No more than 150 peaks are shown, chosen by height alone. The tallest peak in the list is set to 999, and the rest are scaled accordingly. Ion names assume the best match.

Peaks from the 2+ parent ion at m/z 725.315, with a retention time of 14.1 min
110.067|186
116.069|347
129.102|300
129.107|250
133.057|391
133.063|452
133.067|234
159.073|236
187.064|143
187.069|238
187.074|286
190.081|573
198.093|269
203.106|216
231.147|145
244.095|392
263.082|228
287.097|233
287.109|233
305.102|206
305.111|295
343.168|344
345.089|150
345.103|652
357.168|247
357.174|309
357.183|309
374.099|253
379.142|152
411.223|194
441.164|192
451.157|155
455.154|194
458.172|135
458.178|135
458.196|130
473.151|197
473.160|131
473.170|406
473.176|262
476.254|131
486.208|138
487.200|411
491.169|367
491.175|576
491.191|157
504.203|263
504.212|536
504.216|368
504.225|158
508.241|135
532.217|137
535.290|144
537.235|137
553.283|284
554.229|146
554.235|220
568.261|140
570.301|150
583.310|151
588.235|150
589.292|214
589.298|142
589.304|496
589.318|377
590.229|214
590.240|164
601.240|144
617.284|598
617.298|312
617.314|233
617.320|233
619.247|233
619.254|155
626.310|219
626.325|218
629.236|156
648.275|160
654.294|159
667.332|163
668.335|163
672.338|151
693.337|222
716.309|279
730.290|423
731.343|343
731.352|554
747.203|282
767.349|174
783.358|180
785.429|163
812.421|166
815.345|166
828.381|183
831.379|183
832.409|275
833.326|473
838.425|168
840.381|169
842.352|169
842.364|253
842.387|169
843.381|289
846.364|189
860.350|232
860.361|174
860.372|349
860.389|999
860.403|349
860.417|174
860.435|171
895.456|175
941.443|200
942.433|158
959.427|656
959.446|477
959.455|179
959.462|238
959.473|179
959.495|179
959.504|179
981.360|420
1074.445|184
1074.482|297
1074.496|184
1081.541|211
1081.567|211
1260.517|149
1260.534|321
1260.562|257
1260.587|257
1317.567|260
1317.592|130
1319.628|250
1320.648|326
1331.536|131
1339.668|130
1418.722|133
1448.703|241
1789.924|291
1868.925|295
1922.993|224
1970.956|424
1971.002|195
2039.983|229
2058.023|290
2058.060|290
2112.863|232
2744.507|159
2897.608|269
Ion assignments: y1 at 133.06; y2 at 190.08; y3 at 305.11; y5 at 491.18; y6 at 590.24; y8 at 833.33; b3 at 357.17; b4 at 504.21; b5 at 617.30; b6 at 731.34; b7 at 860.39; b8 at 959.45; b9 at 1074.48; b11 at 1260.53; b12 at 1317.57; y3-18 at 287.10; y5-18 at 473.17; b4-18 at 486.21; b7-18 at 842.36; b8-64 at 895.46; b8-18 at 941.44; b8-17 at 942.43; a5 at 589.30; parent-18^2 at 716.31; ADG internal at 244.10
Leading candidate: LQDM(+15.99)INEVDADGN, probability 99%
Modified residues: oxidation on M4
Theoretical neutral mass: 1448.6089 Da
Protein match: Calmodulin-1 (CALM1, P0DP23)
Position in protein: 49-61
Species: Homo sapiens
Observed mass: 1448.615 Da
Order not shown by the fragments: L1-D3

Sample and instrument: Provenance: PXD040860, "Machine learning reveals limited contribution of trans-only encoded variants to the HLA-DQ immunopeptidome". Species sampled: Homo sapiens. Sample details: run type: fraction series; strain: IHW09023; material: HLA-homozygous B lymphoblastoid cells; medium: RPMI with 15% fetal bovine serum and sodium pyruvate; extract: HLA-DQ-bound peptides (SPVL3 antibody affinity eluate); fraction: RP-HPLC fraction 20. The peptides were not produced by a protease digestion step. Source instrument: TripleTOF 5600.